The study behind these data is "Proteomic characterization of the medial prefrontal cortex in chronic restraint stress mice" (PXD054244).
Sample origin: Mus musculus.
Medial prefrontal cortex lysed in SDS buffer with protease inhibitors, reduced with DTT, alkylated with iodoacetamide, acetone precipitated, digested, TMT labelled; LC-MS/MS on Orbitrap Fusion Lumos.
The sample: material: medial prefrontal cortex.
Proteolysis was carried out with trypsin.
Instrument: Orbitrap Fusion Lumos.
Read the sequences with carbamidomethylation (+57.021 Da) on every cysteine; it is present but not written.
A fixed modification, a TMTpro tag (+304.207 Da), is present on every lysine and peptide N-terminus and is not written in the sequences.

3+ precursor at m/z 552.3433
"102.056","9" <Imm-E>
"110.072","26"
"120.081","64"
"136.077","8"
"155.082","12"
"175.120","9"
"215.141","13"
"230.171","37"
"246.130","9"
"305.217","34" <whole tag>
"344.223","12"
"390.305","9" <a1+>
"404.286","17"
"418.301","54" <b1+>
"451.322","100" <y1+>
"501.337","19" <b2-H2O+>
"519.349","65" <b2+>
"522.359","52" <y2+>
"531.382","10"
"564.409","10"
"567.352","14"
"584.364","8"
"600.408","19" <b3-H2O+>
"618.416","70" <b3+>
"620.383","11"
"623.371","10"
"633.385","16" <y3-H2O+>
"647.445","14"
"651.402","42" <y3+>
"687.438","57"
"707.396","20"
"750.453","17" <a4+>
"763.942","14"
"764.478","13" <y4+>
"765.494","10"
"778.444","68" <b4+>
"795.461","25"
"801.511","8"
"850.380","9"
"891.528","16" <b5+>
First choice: LTVCILEAK
Probability: 99%
Next best: none in contention
PTMs: only the fixed ones; Matched intensity: 59%; Bonds covered: 8 of 8; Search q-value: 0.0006; Source protein: Synaptotagmin-2 (Syt2, P46097); Residues: 290-298; Taxon: Mus musculus; Residues the ladder does not order: none